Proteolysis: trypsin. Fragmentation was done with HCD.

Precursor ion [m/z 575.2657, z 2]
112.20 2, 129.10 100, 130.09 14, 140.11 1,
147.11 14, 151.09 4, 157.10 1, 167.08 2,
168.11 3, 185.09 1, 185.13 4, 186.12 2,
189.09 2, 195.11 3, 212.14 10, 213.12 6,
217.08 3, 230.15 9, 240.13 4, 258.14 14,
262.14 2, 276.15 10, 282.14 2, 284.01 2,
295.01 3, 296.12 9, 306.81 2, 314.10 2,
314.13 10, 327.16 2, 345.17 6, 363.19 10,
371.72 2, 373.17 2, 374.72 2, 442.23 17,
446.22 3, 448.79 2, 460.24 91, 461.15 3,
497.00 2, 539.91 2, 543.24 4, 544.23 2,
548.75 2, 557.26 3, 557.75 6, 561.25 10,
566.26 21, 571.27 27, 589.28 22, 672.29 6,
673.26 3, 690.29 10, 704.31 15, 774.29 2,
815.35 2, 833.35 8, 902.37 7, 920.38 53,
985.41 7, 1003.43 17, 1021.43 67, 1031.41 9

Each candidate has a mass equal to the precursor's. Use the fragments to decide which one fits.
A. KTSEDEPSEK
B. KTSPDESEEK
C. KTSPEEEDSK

Option: A; peptide: KTSEDEPSEK. b and y ions matched in the spectrum: 14 for A, 8 for B and 6 for C.

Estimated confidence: 99%
Peaks accounted for:
147.11,y1
276.15,y2
363.19,y3
460.24,y4
589.28,y5
704.31,y6
833.35,y7
920.38,y8
1021.43,y9
230.15,b2
446.22,b4
561.25,b5
690.29,b6
1003.43,b9
129.10,y1-H2O
130.09,y1-NH3
258.14,y2-H2O
345.17,y3-H2O
442.23,y4-H2O
571.27,y5-H2O
815.35,y7-H2O
902.37,y8-H2O
212.14,b2-H2O
213.12,b2-NH3
543.24,b5-H2O
672.29,b6-H2O
673.26,b6-NH3
985.41,b9-H2O
566.26,precursor-H2O++
157.10,int PS-CO
167.08,int PS-H2O
185.09,int PS
189.09,int TS
217.08,int SE
296.12,int EPS-H2O
314.13,int EPS
461.15,int SEDE